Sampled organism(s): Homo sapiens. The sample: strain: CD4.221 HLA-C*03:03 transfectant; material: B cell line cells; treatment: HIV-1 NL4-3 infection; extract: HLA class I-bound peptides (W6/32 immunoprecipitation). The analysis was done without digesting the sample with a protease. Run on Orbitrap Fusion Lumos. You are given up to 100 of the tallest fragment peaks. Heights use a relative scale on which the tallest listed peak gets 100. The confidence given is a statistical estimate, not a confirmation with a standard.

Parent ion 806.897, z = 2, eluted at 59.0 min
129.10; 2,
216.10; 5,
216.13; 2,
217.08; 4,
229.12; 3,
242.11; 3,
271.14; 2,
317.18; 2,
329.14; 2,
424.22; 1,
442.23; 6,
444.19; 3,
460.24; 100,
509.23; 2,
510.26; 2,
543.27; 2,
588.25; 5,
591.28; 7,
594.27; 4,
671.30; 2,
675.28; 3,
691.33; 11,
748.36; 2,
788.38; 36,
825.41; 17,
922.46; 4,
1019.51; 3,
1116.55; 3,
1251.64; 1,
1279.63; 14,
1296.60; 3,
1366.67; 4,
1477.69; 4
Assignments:
216.13	b2
217.08	internal SE
229.12	y2-H2O
317.18	b3
509.23	internal PEGGPA
510.26	b11²⁺
543.27	b5
594.27	y5
671.30	internal PPPYSE
691.33	y6
748.36	b15²⁺
788.38	y7
825.41	b9
922.46	b10
1019.51	b11
1251.64	a13
1279.63	b13
1296.60	y13
1366.67	b14
1477.69	b15-H2O
Match: SKTPEGGPAPPPYSEV (confident, 99%)
Mods: none; Formula: C72H109N17O25; Calculated monoisotopic mass: 1611.7781 Da; Share of listed intensity explained: 47%; Cleavages seen: 9 of 15; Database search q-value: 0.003; Taxon: Homo sapiens; Neutral mass: 1611.779 Da; Stretches of unproven order: S1-K2, P4-E5, G6-A9, P12-Y13